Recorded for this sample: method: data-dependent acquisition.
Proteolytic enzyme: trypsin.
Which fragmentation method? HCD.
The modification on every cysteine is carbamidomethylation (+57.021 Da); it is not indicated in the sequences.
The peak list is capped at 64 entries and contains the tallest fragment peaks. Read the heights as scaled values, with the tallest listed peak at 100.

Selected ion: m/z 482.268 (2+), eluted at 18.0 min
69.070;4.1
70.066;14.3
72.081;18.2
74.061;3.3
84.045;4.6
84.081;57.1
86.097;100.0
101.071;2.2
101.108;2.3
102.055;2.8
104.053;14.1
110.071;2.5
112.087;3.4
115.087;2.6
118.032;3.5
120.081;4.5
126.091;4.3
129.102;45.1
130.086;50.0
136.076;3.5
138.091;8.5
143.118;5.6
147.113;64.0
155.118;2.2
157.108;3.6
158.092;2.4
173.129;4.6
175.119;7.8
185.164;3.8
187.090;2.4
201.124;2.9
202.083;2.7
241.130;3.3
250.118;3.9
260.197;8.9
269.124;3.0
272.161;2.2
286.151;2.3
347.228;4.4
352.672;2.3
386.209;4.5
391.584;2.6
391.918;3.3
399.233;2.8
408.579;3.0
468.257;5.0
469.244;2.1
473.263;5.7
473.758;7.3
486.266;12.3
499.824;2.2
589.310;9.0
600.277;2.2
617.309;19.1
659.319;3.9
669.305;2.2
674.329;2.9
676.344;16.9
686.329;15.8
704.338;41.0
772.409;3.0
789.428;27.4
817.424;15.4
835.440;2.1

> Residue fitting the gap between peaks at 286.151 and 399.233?
It works out to 113.082, which fits leucine or isoleucine (L/I) (residue mass 113.084).

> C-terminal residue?
K = lysine.

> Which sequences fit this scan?
REISMSIK
Est. probability: 0.99

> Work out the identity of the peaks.
imm(E-H2O) 84.045
imm(K-NH3) 84.081
imm(L/I) 86.097
imm(K) 101.108
imm(E) 102.055
imm(M) 104.053
imm(R-NH3) 112.087
y1-H2O 129.102
y1-NH3 130.086
y1 147.113
internal IS-CO 173.129
internal IS 201.124
y2 260.197
b2-NH3 269.124
b2 286.151
y3 347.228
b6(2+) 352.672
b3 399.233
b4-H2O 468.257
b4-NH3 469.244
parent-H2O(2+) 473.263
parent-NH3(2+) 473.758
b4 486.266
a5 589.310
b5-NH3 600.277
b5 617.309
a6 676.344
b6-H2O 686.329
b6 704.338
a7 789.428
b7 817.424

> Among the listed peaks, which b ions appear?
b2, b3, b4, b5, b6 and b7.

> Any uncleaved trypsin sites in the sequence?
1 in total, after R1.

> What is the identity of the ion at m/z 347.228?
You are looking at y3 at m/z 347.228, which corresponds to the last 3 residues (SIK), charge 1+.